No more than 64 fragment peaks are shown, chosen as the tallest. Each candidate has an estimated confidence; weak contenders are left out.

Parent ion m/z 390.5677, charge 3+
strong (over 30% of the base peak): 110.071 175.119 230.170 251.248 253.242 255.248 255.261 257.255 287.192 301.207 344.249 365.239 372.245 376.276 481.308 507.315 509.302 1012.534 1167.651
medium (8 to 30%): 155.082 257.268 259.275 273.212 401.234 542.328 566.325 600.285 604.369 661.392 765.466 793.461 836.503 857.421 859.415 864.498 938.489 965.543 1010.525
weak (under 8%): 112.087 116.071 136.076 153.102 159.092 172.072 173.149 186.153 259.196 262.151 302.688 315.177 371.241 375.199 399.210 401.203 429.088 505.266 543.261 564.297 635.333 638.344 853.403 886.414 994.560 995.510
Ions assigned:
y1+ 376.276
y2+ 507.315
y3+ 604.369
y3++ 302.688
y4+ 661.392
b1+ 301.207
b2+ 372.245
b3+ 509.302
b4+ 566.325
a1+ 273.212
a2+ 344.249
a3+ 481.308
H immonium 110.071
intact tag 230.170
ID: (+229.16)-AAHGPMK(+229.16)
Estimated confidence: 99%
Not ruled out: none in contention
Modified residues: a TMT 6/10/11-plex tag on the N-terminus and a TMT 6/10/11-plex tag on K7; Elemental formula: C46[13C]8H90N12[15N]2O12S; Share of listed intensity explained: 38%; Bond coverage: 6 of 6

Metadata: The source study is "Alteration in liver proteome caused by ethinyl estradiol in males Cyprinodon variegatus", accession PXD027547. Sample from Cyprinodon variegatus. Recorded for this sample: run type: fraction series; material: liver; sex: male; TMT mix: 5 ethinyl estradiol 100 ng/L pools and 5 solvent control (DMSO) pools; time: 7 days exposure. The proteins were cleaved with trypsin. What were the spectra measured on? LTQ Orbitrap Elite.